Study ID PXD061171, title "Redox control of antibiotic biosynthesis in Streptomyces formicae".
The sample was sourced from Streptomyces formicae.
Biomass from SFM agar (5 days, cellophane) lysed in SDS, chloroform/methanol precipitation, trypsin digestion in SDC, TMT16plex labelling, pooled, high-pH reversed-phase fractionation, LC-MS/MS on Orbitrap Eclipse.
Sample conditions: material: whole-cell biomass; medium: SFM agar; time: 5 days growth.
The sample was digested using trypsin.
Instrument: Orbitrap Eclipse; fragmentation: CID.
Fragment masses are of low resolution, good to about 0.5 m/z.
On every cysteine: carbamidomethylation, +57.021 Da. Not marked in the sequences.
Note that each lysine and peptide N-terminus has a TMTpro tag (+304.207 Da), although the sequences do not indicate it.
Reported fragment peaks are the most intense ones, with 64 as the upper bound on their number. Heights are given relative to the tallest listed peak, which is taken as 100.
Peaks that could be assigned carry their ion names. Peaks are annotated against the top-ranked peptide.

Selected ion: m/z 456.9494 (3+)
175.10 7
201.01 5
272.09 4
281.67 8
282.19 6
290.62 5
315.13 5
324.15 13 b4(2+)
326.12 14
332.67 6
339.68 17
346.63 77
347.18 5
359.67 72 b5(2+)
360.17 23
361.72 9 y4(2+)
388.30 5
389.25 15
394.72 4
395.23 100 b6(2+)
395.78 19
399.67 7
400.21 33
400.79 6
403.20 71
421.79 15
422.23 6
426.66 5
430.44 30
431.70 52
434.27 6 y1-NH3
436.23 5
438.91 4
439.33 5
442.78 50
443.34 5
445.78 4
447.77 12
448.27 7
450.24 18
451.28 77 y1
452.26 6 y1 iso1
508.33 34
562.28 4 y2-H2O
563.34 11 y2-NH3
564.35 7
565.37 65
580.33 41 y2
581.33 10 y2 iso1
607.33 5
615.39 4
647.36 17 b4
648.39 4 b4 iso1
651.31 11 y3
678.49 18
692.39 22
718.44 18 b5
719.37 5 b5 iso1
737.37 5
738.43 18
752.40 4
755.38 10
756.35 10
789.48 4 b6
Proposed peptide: AATVAAEK (85%) / SIAAAAEK (15%)
Molecular formula: C48[13C]14H107N11[15N]4O18
Monoisotopic mass: 1367.8270 Da
Explained intensity: 35%
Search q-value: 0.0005
Protein match: Peptidase M14 domain-containing protein (KY5_2482, A0A291Q6T9)
Protein positions: 628-635
Species: Streptomyces formicae
Order taken from the database: A1-V4